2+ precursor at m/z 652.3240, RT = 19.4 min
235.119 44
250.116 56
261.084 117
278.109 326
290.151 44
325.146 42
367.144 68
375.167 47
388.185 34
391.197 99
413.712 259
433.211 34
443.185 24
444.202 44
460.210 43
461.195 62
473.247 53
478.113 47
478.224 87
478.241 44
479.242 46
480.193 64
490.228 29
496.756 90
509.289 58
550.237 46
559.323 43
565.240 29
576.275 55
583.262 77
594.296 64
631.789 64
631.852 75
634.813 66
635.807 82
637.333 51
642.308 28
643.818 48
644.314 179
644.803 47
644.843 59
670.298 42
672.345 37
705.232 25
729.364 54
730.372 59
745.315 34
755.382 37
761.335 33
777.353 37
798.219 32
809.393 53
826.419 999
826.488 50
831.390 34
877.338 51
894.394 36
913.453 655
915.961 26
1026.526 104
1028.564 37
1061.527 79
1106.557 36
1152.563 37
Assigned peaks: 235.12 [int HP], 250.12 [a2], 261.08 [b2-NH3], 278.11 [b2], 391.20 [b3], 413.71 [y7(2+)], 461.20 [b4-NH3], 478.22 [b4], 509.29 [y4], 583.26 [int PGYQH], 643.82 [parent-NH3(2+)], 672.35 [y5], 729.36 [y6], 777.35 [b7-H2O], 809.39 [y7-NH3], 826.42 [y7], 913.45 [y8], 1026.53 [y9]
Possible sequences:
#1 YNISPGYQHPK, 0.99
Calculated mass: 1302.6357 Da | Precursor mass error: -1.7 ppm | Explained intensity: 58% | Source protein: TonB-dependent receptor, plug (Fjoh_1438, A5FJZ8) | Taxon: Flavobacterium johnsoniae | Observed mass: 1302.633 Da | Specificity: one end was not made by the enzyme

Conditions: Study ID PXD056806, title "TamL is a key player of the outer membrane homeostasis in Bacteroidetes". Sample origin: Flavobacterium johnsoniae. Recorded for this sample: medium: CYE medium. The protease here was trypsin. The experiment used timsTOF Pro as its mass spectrometer.